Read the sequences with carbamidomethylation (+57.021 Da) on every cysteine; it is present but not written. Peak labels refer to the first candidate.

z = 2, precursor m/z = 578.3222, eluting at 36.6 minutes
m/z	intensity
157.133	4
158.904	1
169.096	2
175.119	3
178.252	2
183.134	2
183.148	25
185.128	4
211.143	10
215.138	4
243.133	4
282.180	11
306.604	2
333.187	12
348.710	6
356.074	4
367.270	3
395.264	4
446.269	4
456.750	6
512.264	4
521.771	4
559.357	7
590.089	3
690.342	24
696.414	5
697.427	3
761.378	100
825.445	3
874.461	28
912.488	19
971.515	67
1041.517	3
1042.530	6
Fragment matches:
  157.133 a2
  169.096 internal-AP
  175.119 y1
  183.148 internal-PI-CO
  185.128 b2
  211.143 internal-PI
  215.138 internal-IE-CO
  243.133 internal-IE
  282.180 b3
  333.187 y3
  367.270 a4
  395.264 b4
  690.342 y6
  761.378 y7
  874.461 y8
  971.515 y9
First choice: IAPIAIEDGTR (prob. 99%)
Calculated monoisotopic mass: 1154.6295 Da | Intensity explained: 79% | Bonds covered: 6 of 10 | Protein match: Elongation factor Tu (tuf, P64028) | Position in protein: 364-374 | Species: Staphylococcus aureus

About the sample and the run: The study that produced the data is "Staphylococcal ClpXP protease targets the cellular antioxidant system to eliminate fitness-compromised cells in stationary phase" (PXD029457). Taxonomy: Staphylococcus aureus. The enzyme used for digestion was trypsin. Mass spectrometer: Orbitrap Fusion Lumos.